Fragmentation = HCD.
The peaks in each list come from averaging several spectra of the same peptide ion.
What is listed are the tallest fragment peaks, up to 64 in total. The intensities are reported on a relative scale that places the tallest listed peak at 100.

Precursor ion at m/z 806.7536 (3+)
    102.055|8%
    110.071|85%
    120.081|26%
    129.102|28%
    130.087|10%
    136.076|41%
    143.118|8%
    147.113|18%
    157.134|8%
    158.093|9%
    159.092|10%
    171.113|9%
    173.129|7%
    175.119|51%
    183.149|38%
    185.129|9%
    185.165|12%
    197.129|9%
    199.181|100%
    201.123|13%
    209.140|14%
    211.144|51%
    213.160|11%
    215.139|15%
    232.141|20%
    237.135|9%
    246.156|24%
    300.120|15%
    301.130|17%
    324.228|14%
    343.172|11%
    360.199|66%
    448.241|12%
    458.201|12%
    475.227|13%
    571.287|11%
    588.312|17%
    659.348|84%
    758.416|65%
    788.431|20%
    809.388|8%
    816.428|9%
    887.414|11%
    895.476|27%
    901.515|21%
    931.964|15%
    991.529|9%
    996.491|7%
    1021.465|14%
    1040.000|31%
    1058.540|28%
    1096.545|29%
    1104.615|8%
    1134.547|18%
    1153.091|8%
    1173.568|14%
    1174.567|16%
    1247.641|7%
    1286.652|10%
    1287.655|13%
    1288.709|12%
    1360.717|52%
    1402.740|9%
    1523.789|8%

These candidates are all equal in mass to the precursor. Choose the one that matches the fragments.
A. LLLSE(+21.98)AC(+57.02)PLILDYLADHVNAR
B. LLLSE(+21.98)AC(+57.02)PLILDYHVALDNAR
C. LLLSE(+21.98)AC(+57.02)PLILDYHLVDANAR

Result: B, LLLSE(+21.98)AC(+57.02)PLILDYHVALDNAR. How many b and y ions does each candidate match? 15 for A, 19 for B and 16 for C.

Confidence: confident, 99%
Assignments:
* 110.071 = imm. H
* 136.076 = imm. Y
* 143.118 = int(VA-CO)
* 157.134 = int(AL-CO)
* 158.093 = y1-NH3
* 171.113 = int(VA)
* 173.129 = int(LS-CO)
* 175.119 = y1
* 183.149 = int(PL-CO)
* 185.129 = int(AL)
* 199.181 = a2
* 201.123 = int(LS)
* 209.140 = int(HV-CO)
* 211.144 = int(PL)
* 237.135 = int(HV)
* 246.156 = y2
* 301.130 = int(YH)
* 324.228 = int(PLI)
* 343.172 = y3-NH3
* 360.199 = y3
* 448.241 = y8^2+
* 458.201 = y4-NH3
* 475.227 = y4
* 571.287 = y5-NH3
* 588.312 = y5
* 659.348 = y6
* 758.416 = y7
* 809.388 = b7
* 895.476 = y8
* 996.491 = y17^2+
* 1040.000 = y18^2+
* 1058.540 = y9
* 1096.545 = y19^2+
* 1153.091 = y20^2+
* 1173.568 = y10
* 1174.567 = y10 isotope
* 1286.652 = y11
* 1287.655 = y11 isotope
* 1360.717 = b12
* 1523.789 = b13